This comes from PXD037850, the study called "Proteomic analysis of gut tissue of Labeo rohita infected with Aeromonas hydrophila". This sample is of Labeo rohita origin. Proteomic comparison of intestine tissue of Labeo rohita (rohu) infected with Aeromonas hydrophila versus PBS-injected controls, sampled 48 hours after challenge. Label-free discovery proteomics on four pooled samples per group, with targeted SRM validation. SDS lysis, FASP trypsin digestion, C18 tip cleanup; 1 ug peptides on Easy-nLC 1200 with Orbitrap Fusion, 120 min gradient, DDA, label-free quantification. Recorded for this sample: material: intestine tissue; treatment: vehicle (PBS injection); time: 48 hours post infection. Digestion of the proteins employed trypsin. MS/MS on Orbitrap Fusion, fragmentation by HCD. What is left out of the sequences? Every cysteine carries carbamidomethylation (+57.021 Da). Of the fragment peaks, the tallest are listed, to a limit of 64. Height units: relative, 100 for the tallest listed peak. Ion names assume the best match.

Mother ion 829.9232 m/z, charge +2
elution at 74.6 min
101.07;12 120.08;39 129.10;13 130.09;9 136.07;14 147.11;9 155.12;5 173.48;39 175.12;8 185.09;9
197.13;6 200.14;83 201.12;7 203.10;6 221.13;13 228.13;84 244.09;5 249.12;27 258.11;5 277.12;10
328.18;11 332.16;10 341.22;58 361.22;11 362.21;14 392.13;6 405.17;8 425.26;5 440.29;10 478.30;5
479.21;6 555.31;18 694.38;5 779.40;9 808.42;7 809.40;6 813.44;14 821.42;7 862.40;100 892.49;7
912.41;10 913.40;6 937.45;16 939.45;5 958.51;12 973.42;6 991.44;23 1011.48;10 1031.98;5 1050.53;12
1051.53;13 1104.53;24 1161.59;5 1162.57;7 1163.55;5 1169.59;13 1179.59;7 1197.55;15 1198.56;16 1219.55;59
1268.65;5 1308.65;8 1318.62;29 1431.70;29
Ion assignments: [(175.12, "y1"), (361.22, "y3"), (862.40, "y8"), (991.44, "y9"), (1104.53, "y10"), (1219.55, "y11"), (1318.62, "y12"), (1431.70, "y13"), (228.13, "b2"), (341.22, "b3"), (440.29, "b4"), (555.31, "b5"), (200.14, "a2"), (328.18, "int(LVD)")]
Interpretation: [Carbamyl]-AILVDLEPGTMDSVR
Reliability: 75%
Also possible: [Carbamyl]-ALLVDLEPGTMDSVR (confidence 15%)